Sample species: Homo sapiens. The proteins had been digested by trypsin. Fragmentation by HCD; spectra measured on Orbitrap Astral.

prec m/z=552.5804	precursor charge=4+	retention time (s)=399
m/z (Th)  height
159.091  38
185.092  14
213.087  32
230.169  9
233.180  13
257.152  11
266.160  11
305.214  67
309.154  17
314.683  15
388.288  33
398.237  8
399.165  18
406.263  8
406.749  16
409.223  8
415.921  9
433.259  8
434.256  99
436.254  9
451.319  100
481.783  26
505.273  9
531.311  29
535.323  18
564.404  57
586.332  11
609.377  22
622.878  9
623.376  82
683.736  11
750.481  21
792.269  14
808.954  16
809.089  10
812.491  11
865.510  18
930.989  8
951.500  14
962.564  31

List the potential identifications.
* [TMTpro]-EPPNAK[TMTpro]PDWLK[TMTpro] 99%

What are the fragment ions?
159.091 (Imm-W); 185.092 (PD-CO internal); 213.087 (PD internal); 305.214 (intact tag); 309.154 (PPN internal); 399.165 (PDW internal); 406.263 (a1+); 433.259 (y4++); 434.256 (b1+); 451.319 (y1+); 481.783 (y5++); 531.311 (b2+); 564.404 (y2+); 623.376 (b6++); 750.481 (y3+); 812.491 (PPNAK[TMTpro] internal); 865.510 (y4+); 962.564 (y5+)

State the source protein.
NADH dehydrogenase [ubiquinone] 1 subunit C1, mitochondrial (NDUFC1, O43677), residues 33 to 43.